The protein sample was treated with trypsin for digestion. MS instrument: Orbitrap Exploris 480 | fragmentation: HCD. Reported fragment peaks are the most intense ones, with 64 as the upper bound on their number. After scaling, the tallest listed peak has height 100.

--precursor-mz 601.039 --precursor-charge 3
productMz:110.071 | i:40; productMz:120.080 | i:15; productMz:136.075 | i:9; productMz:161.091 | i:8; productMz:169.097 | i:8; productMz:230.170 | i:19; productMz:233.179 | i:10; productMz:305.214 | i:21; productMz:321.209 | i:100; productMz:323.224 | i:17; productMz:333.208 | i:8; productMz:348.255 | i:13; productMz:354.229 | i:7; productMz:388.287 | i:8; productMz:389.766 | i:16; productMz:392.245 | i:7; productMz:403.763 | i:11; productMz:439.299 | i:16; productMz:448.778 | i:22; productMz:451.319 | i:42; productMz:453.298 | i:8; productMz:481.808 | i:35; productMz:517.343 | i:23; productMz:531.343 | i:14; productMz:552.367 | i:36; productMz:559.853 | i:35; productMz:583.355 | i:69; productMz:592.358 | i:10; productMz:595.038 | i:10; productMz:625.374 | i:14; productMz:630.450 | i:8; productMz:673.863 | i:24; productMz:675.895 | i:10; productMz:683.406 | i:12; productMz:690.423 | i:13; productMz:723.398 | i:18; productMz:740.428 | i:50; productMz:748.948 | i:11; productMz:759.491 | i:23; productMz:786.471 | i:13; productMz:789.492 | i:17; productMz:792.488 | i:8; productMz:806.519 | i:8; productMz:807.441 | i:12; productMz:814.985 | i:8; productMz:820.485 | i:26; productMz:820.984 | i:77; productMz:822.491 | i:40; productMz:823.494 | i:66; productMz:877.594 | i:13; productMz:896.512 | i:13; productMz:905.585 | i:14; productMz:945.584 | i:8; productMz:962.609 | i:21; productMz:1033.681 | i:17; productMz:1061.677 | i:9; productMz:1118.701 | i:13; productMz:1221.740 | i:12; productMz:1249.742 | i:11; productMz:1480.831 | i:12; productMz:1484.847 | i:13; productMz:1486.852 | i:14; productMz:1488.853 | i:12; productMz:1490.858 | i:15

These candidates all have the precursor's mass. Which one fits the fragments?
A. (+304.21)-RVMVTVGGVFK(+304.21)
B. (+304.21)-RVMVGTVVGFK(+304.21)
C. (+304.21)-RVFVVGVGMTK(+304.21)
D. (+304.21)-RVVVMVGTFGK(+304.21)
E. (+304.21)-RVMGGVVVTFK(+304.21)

C - (+304.21)-RVFVVGVGMTK(+304.21). The matched b and y ions number 2 for A, 2 for B, 19 for C, 2 for D and 2 for E.

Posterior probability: 99%
Ions assigned: y4 740.428, y1 451.319, y2 552.367, b6 2+ 481.808, b8 2+ 559.853, b6 962.609, whole tag 305.214, y4-NH3 723.398, a7 1033.681, b4-NH3 789.492, imm(F) 120.080, b5 905.585, b9 2+ 625.374, b7 2+ 531.343, y6 896.512, b8 1118.701, b3-NH3 690.423, a5 877.594, a9 1221.740, y3 683.406, b9 1249.742, b4 2+ 403.763, p-H2O 3+ 595.038, b10 2+ 675.895, b7 1061.677, b4 806.519, b6-NH3 945.584, b5 2+ 453.298, b3 2+ 354.229